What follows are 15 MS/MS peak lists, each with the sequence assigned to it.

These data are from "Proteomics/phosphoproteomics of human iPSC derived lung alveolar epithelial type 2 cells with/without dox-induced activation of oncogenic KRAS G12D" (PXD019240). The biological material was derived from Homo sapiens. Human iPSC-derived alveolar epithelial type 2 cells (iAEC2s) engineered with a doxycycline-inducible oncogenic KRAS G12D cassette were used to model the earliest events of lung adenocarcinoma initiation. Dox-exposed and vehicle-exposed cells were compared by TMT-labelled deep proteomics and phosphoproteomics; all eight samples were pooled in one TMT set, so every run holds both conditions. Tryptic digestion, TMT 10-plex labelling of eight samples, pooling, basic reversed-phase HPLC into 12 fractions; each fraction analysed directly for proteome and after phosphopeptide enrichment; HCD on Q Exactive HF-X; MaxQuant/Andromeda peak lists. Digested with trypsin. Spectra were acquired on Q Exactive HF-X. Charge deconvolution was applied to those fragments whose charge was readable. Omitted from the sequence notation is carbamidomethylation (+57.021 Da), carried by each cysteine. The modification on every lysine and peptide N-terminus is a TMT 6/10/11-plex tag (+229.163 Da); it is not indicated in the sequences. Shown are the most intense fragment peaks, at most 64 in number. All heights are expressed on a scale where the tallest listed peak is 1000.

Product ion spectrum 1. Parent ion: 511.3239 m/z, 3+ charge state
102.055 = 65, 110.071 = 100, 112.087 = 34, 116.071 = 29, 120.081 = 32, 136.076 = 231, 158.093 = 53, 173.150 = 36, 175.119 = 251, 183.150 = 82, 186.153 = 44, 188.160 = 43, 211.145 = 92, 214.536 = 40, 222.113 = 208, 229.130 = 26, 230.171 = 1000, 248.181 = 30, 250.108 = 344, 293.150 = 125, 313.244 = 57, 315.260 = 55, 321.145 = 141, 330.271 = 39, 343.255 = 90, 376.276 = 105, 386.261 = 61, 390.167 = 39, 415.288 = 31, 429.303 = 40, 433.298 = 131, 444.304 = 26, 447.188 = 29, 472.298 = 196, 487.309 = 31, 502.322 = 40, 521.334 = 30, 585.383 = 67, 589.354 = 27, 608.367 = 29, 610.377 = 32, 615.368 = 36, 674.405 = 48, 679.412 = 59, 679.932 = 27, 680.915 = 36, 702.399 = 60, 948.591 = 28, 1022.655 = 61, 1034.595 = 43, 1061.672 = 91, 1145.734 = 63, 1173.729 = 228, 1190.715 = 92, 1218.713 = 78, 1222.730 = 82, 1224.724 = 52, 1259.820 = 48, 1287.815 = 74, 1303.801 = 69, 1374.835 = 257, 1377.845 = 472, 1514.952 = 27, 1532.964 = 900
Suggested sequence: LEISSGKLAR (confidence 90%)
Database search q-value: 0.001
Organism: Homo sapiens
Peak assignments:
| m/z | ion |
|---|---|
| 175.12 | y1 |
| 343.26 | b1 |
| 472.30 | b2 |
| 585.38 | b3 |
| 1173.73 | b7 |
| 158.09 | y1-NH3 |
| 229.13 | y2-NH3 |
| 315.26 | a1 |
| 444.30 | a2 |
| 1145.73 | a7 |
| 102.06 | immonium E |
| 112.09 | immonium R-NH3 |
| 230.17 | cleaved tag |

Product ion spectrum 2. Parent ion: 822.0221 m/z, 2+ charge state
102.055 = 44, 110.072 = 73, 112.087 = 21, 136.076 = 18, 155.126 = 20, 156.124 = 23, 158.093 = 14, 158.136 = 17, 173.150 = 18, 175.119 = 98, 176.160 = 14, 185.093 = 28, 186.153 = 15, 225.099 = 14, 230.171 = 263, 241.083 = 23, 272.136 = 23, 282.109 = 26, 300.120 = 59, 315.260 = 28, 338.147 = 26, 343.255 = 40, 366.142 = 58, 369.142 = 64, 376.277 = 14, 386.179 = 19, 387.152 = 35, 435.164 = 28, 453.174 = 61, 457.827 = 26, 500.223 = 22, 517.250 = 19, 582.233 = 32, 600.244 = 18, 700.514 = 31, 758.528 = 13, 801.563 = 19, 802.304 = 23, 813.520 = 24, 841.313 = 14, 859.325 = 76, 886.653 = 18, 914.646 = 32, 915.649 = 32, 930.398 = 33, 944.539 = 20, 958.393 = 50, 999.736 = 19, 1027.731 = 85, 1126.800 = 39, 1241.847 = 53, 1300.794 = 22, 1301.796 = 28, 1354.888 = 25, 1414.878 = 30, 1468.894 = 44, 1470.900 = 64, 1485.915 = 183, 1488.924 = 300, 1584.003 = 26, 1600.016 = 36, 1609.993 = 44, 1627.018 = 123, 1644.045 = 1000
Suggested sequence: LKTLLVNNNR (confidence 90%)
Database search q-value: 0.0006
Organism: Homo sapiens
Peak assignments:
| m/z | ion |
|---|---|
| 175.12 | y1 |
| 517.25 | y4 |
| 1300.79 | y9 |
| 343.26 | b1 |
| 700.51 | b2 |
| 801.56 | b3 |
| 914.65 | b4 |
| 1027.73 | b5 |
| 1126.80 | b6 |
| 1354.89 | b8 |
| 158.09 | y1-NH3 |
| 272.14 | y2-NH3 |
| 386.18 | y3-NH3 |
| 500.22 | y4-NH3 |
| 315.26 | a1 |
| 886.65 | a4 |
| 999.74 | a5 |
| 112.09 | immonium R-NH3 |
| 230.17 | cleaved tag |
| 915.65 | b4 isotope |
| 1301.80 | y9 isotope |

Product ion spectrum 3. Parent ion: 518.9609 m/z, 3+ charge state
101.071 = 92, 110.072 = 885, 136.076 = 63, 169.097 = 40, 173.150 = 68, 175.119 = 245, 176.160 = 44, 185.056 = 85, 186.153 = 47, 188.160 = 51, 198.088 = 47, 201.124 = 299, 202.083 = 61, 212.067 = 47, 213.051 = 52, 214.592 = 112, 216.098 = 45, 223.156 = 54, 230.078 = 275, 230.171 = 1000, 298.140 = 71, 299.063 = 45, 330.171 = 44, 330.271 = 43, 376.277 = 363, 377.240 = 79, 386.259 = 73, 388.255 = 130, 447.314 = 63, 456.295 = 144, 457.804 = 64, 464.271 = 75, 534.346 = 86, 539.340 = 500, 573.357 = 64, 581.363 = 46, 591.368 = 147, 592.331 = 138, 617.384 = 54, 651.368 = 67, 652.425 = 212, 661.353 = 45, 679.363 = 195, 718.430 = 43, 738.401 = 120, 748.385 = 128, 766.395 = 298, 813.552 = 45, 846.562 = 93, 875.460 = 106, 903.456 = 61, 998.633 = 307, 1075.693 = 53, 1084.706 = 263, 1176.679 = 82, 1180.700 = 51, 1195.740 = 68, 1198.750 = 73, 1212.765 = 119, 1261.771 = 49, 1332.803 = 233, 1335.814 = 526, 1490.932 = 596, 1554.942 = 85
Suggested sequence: FSQSSHLYK (confidence 99%)
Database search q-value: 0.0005
Organism: Homo sapiens
Peak assignments:
| m/z | ion |
|---|---|
| 376.28 | y1 |
| 539.34 | y2 |
| 652.43 | y3 |
| 377.24 | b1 |
| 464.27 | b2 |
| 592.33 | b3 |
| 679.36 | b4 |
| 766.40 | b5 |
| 903.46 | b6 |
| 661.35 | b4-H2O |
| 748.39 | b5-H2O |
| 651.37 | a4 |
| 738.40 | a5 |
| 875.46 | a6 |
| 101.07 | immonium Q |
| 110.07 | immonium H |
| 136.08 | immonium Y |
| 230.17 | cleaved tag |

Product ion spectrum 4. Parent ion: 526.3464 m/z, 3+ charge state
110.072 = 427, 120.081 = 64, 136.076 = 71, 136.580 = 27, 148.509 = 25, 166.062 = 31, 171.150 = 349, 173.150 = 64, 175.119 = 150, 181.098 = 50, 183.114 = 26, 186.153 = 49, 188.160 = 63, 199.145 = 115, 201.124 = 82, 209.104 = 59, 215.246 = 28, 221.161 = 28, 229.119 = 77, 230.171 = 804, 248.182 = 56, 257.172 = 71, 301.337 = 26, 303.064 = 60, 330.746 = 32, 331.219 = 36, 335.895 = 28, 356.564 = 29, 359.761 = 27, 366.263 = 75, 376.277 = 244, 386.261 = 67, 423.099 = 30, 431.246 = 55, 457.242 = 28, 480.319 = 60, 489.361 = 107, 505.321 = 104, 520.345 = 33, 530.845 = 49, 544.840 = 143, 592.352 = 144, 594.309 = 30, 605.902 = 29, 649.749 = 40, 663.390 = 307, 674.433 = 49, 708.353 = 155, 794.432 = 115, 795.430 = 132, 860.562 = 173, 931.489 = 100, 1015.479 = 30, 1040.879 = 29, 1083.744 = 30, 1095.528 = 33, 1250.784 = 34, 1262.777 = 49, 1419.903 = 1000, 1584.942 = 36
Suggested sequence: TKATVELK (confidence 90%)
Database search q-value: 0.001
Organism: Homo sapiens
Peak assignments:
| m/z | ion |
|---|---|
| 376.28 | y1 |
| 489.36 | y2 |
| 331.22 | b1 |
| 860.56 | b4 |
| 480.32 | b5^2 |
| 544.84 | b6^2 |
| 520.35 | precursor-H2O^3 |
| 230.17 | cleaved tag |

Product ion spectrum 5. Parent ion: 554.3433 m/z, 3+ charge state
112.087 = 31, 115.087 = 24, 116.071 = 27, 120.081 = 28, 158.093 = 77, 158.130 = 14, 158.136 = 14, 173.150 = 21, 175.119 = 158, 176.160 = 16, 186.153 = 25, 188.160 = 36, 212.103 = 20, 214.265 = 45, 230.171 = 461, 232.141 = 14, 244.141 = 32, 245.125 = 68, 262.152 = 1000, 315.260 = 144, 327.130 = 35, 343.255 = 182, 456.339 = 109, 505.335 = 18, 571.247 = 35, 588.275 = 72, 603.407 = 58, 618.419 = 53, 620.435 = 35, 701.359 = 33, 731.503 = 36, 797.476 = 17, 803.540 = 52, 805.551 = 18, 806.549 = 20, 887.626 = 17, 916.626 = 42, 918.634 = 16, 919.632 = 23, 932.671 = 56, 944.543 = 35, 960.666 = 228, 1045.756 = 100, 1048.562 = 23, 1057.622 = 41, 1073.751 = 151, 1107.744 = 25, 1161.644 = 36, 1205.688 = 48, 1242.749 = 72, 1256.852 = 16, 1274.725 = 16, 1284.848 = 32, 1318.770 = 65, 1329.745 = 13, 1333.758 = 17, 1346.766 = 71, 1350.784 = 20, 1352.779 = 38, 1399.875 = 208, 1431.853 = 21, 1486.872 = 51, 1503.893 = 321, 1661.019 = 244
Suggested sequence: IIFKLPNDSR (confidence 99%)
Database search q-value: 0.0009
Organism: Homo sapiens
Peak assignments:
| m/z | ion |
|---|---|
| 175.12 | y1 |
| 262.15 | y2 |
| 588.28 | y5 |
| 701.36 | y6 |
| 1205.69 | y8 |
| 1318.77 | y9 |
| 343.26 | b1 |
| 456.34 | b2 |
| 603.41 | b3 |
| 960.67 | b4 |
| 1073.75 | b5 |
| 1284.85 | b7 |
| 1399.88 | b8 |
| 158.09 | y1-NH3 |
| 244.14 | y2-H2O |
| 245.13 | y2-NH3 |
| 571.25 | y5-NH3 |
| 315.26 | a1 |
| 932.67 | a4 |
| 1045.76 | a5 |
| 1256.85 | a7 |
| 1661.02 | precursor |
| 212.10 | internal PN |
| 327.13 | internal PND |
| 505.34 | internal FK |
| 618.42 | internal IFK |
| 731.50 | internal IFKL |
| 112.09 | immonium R-NH3 |
| 120.08 | immonium F |
| 230.17 | cleaved tag |

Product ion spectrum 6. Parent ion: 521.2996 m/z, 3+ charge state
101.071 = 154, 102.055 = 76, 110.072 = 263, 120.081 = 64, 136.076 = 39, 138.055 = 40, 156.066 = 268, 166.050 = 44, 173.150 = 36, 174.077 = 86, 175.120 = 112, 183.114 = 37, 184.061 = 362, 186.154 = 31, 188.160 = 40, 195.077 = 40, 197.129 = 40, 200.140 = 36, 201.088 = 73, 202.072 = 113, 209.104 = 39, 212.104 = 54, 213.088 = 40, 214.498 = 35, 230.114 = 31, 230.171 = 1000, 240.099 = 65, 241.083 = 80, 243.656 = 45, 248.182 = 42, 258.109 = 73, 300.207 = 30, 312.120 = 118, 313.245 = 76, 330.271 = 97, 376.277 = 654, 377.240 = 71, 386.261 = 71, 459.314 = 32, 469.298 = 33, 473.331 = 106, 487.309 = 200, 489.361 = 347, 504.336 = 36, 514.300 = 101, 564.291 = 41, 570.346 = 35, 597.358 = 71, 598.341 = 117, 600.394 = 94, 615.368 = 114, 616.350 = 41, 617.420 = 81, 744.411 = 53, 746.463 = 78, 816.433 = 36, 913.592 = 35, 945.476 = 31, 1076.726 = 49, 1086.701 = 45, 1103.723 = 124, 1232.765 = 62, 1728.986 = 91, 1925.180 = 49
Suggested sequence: TVQEEEQLK (confidence 99%)
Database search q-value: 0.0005
Organism: Homo sapiens
Peak assignments:
| m/z | ion |
|---|---|
| 376.28 | y1 |
| 489.36 | y2 |
| 617.42 | y3 |
| 746.46 | y4 |
| 816.43 | b5 |
| 945.48 | b6 |
| 600.39 | y3-NH3 |
| 101.07 | immonium Q |
| 102.06 | immonium E |
| 230.17 | cleaved tag |

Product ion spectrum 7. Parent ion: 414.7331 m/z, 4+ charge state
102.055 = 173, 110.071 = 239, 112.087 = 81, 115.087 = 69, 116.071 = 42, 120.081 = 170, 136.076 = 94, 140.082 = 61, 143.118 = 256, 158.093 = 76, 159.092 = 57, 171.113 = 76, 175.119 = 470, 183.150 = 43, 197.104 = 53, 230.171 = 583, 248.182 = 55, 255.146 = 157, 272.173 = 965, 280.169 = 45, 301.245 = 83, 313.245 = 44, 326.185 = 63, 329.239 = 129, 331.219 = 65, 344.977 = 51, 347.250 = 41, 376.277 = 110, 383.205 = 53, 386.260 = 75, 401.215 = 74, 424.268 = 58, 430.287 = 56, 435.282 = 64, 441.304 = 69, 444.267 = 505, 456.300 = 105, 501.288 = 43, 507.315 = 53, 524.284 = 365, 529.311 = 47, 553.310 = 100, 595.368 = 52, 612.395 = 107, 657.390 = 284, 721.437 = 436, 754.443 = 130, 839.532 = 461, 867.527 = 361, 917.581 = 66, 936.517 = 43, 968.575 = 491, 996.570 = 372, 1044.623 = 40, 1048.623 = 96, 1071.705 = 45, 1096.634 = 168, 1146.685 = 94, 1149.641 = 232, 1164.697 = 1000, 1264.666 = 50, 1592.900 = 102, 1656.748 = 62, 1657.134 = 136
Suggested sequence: VNGRPLEM[Oxidation]IEPR (confidence 90%)
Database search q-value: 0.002
Organism: Homo sapiens
Peak assignments:
| m/z | ion |
|---|---|
| 175.12 | y1 |
| 272.17 | y2 |
| 401.22 | y3 |
| 329.24 | b1 |
| 158.09 | y1-NH3 |
| 255.15 | y2-NH3 |
| 383.21 | y3-H2O |
| 936.52 | y8-CH4SO |
| 1149.64 | y10-CH4SO |
| 301.25 | a1 |
| 102.06 | immonium E |
| 112.09 | immonium R-NH3 |
| 230.17 | cleaved tag |

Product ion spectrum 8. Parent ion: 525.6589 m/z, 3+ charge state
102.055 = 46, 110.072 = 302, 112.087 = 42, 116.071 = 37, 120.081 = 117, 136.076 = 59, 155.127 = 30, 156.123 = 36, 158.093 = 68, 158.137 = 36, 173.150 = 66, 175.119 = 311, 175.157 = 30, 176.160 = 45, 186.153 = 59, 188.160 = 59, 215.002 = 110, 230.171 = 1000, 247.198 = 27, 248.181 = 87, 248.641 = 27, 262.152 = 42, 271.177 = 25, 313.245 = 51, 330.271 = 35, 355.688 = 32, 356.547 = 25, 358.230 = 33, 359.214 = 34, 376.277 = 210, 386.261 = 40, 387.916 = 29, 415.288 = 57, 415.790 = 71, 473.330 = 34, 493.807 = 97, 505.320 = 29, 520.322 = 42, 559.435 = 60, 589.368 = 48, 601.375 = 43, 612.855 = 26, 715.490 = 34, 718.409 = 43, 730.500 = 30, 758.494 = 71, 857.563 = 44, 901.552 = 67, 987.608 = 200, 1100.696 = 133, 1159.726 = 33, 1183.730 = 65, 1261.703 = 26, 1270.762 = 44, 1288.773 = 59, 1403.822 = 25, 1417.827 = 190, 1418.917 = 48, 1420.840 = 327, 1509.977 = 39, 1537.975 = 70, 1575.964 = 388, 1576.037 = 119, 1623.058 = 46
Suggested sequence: KNGVELTSLR (confidence 90%)
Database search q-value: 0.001
Organism: Homo sapiens
Peak assignments:
| m/z | ion |
|---|---|
| 175.12 | y1 |
| 589.37 | y5 |
| 718.41 | y6 |
| 758.49 | b3 |
| 857.56 | b4 |
| 493.81 | b5^2 |
| 158.09 | y1-NH3 |
| 271.18 | y2-NH3 |
| 559.44 | a1 |
| 730.50 | a3 |
| 102.06 | immonium E |
| 112.09 | immonium R-NH3 |
| 230.17 | cleaved tag |

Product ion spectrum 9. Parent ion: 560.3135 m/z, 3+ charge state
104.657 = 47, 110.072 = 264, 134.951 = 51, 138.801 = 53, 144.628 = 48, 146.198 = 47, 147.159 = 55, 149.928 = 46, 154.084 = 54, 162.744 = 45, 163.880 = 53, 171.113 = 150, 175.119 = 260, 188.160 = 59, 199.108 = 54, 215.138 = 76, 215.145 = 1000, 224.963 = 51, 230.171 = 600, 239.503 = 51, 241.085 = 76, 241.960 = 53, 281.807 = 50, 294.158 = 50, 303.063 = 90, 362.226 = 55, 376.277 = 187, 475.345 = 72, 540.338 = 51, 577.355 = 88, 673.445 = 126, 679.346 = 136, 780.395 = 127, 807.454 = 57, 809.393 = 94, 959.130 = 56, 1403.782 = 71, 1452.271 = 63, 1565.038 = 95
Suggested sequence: SSTSSEPTPTVK (confidence 90%)
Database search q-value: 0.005
Organism: Homo sapiens
Peak assignments:
| m/z | ion |
|---|---|
| 376.28 | y1 |
| 475.35 | y2 |
| 673.45 | y4 |
| 679.35 | b5 |
| 230.17 | cleaved tag |

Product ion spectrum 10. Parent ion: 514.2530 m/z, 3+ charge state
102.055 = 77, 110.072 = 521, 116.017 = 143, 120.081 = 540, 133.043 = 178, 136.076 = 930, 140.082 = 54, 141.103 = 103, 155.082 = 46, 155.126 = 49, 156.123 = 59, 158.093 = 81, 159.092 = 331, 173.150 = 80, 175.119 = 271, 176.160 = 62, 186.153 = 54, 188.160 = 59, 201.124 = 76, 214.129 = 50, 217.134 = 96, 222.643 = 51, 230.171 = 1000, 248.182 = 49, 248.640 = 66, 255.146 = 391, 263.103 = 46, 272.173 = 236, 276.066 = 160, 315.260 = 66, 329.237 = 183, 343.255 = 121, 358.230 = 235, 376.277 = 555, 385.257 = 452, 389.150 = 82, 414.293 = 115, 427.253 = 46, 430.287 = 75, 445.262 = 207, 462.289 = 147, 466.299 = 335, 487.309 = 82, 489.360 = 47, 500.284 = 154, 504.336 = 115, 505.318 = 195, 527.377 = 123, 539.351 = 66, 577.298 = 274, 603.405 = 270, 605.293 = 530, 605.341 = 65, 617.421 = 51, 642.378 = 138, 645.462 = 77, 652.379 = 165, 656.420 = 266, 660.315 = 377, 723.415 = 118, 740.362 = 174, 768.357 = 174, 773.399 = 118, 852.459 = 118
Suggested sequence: QSCYLCDLPR (confidence 99%)
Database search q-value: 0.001
Peak assignments:
| m/z | ion |
|---|---|
| 175.12 | y1 |
| 272.17 | y2 |
| 385.26 | y3 |
| 500.28 | y4 |
| 660.32 | y5 |
| 773.40 | y6 |
| 358.23 | b1 |
| 445.26 | b2 |
| 605.29 | b3 |
| 768.36 | b4 |
| 158.09 | y1-NH3 |
| 255.15 | y2-NH3 |
| 427.25 | b2-H2O |
| 577.30 | a3 |
| 740.36 | a4 |
| 389.15 | internal LCD |
| 133.04 | immonium C(cam) |
| 136.08 | immonium Y |
| 230.17 | cleaved tag |

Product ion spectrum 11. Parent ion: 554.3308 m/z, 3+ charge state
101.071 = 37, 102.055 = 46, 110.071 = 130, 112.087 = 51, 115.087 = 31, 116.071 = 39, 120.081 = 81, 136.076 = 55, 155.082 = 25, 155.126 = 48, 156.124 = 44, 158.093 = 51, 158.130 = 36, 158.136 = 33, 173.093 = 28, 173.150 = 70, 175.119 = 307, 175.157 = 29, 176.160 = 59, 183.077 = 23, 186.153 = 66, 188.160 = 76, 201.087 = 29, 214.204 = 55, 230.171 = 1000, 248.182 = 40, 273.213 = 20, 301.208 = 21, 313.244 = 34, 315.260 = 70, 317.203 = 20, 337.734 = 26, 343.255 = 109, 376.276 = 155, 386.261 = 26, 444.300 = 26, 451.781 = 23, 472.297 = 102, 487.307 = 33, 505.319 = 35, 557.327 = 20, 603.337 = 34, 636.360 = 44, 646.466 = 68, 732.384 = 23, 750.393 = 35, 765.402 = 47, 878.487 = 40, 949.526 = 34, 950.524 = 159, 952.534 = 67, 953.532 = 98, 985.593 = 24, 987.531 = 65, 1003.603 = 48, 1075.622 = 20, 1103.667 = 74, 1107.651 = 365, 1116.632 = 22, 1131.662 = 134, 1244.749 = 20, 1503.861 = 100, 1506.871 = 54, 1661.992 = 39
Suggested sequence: SKPMTQILER (confidence 99%)
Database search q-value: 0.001
Organism: Homo sapiens
Peak assignments:
| m/z | ion |
|---|---|
| 175.12 | y1 |
| 987.53 | y8 |
| 317.20 | b1 |
| 337.73 | b2^2 |
| 386.26 | b3^2 |
| 451.78 | b4^2 |
| 1003.60 | b5 |
| 1131.66 | b6 |
| 1244.75 | b7 |
| 158.09 | y1-NH3 |
| 985.59 | b5-H2O |
| 557.33 | b6-H2O^2 |
| 646.47 | a2 |
| 1103.67 | a6 |
| 101.07 | immonium Q |
| 102.06 | immonium E |
| 112.09 | immonium R-NH3 |
| 230.17 | cleaved tag |

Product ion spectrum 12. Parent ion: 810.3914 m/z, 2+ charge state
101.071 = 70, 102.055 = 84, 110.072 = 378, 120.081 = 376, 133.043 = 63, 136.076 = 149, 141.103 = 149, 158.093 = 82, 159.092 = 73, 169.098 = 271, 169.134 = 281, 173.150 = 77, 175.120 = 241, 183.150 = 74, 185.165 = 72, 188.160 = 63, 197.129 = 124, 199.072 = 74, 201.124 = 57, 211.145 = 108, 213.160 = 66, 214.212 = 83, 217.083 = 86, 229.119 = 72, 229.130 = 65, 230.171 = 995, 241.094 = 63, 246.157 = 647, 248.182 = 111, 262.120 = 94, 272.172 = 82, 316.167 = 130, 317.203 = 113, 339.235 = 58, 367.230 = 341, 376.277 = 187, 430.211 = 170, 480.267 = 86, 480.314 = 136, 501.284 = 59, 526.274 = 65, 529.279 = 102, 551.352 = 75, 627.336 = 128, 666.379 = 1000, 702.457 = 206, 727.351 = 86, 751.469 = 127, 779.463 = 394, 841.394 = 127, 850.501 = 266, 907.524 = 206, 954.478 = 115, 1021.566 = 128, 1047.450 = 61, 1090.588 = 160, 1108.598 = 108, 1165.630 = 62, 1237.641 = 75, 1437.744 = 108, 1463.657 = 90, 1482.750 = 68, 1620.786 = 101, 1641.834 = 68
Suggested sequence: SYFMECLVDAR (confidence 99%)
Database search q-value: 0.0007
Peak assignments:
| m/z | ion |
|---|---|
| 175.12 | y1 |
| 246.16 | y2 |
| 317.20 | b1 |
| 480.27 | b2 |
| 627.34 | b3 |
| 1047.45 | b6 |
| 158.09 | y1-NH3 |
| 229.13 | y2-NH3 |
| 102.06 | immonium E |
| 120.08 | immonium F |
| 133.04 | immonium C(cam) |
| 136.08 | immonium Y |
| 230.17 | cleaved tag |

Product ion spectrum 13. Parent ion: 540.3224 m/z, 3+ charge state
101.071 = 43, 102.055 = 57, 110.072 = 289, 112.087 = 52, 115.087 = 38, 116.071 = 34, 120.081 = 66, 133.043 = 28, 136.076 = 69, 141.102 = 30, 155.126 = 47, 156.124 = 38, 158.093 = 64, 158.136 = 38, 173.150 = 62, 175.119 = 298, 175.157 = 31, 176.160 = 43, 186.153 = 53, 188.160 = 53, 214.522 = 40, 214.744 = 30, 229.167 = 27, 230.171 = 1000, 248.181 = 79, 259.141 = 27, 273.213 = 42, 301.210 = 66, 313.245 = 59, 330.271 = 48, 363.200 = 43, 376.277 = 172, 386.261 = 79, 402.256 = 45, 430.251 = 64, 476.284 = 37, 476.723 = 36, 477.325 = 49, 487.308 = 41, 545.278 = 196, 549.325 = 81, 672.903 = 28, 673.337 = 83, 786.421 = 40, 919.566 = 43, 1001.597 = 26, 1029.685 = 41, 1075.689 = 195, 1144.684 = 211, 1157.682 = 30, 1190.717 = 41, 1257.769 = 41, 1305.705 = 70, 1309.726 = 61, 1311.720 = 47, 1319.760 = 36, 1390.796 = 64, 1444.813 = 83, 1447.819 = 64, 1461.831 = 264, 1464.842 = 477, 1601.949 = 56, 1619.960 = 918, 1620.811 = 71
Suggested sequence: AEDQIKISTR (confidence 99%)
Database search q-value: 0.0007
Organism: Homo sapiens
Peak assignments:
| m/z | ion |
|---|---|
| 175.12 | y1 |
| 363.20 | y3 |
| 476.28 | y4 |
| 301.21 | b1 |
| 430.25 | b2 |
| 545.28 | b3 |
| 673.34 | b4 |
| 786.42 | b5 |
| 158.09 | y1-NH3 |
| 259.14 | y2-NH3 |
| 273.21 | a1 |
| 402.26 | a2 |
| 101.07 | immonium Q |
| 102.06 | immonium E |
| 112.09 | immonium R-NH3 |
| 230.17 | cleaved tag |

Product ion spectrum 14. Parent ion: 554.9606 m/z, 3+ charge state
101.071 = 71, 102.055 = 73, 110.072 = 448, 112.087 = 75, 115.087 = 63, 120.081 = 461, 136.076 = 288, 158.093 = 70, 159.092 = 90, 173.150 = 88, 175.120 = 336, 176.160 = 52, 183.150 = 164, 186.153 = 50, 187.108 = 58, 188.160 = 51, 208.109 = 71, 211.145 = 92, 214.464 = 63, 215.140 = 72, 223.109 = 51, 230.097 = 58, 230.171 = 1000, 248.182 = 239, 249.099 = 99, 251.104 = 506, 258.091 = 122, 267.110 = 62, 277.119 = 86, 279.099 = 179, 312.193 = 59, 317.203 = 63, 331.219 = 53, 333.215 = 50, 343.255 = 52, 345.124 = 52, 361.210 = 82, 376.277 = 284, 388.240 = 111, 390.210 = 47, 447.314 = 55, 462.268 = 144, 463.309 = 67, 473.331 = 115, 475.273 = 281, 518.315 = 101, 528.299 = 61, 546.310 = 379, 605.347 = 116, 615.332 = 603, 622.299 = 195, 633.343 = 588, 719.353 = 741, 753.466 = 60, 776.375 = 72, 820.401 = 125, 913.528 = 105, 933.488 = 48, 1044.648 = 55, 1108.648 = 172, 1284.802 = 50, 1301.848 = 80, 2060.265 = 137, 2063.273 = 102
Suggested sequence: SASASPLTPCSVTR (confidence 99%)
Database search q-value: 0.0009
Organism: Homo sapiens
Peak assignments:
| m/z | ion |
|---|---|
| 175.12 | y1 |
| 462.27 | y4 |
| 622.30 | y5 |
| 719.35 | y6 |
| 820.40 | y7 |
| 933.49 | y8 |
| 317.20 | b1 |
| 388.24 | b2 |
| 475.27 | b3 |
| 546.31 | b4 |
| 633.34 | b5 |
| 158.09 | y1-NH3 |
| 528.30 | b4-H2O |
| 615.33 | b5-H2O |
| 518.32 | a4 |
| 605.35 | a5 |
| 312.19 | internal PLT |
| 345.12 | internal PCS |
| 112.09 | immonium R-NH3 |
| 230.17 | cleaved tag |

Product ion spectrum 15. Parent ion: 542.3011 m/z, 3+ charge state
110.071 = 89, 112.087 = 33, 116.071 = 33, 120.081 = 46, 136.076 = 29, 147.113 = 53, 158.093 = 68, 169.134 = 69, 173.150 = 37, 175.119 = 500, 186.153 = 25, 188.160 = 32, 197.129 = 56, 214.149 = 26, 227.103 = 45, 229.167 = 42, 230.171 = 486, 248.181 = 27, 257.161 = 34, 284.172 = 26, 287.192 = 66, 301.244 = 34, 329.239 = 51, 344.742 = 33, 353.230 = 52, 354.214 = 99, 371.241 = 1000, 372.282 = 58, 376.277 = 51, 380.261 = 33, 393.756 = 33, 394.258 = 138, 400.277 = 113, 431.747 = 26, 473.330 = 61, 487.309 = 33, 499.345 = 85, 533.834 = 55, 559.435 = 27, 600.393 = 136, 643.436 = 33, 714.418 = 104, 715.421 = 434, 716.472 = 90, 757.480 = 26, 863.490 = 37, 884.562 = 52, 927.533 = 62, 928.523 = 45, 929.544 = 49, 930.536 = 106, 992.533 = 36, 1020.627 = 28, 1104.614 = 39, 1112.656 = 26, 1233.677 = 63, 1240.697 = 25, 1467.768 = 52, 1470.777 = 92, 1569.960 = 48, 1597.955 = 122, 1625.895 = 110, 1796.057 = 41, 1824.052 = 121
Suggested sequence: KCDELQFAR (confidence 90%)
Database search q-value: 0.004
Organism: Homo sapiens
Peak assignments:
| m/z | ion |
|---|---|
| 175.12 | y1 |
| 431.75 | b3^2 |
| 1104.61 | b5 |
| 158.09 | y1-NH3 |
| 559.44 | a1 |
| 112.09 | immonium R-NH3 |
| 120.08 | immonium F |
| 230.17 | cleaved tag |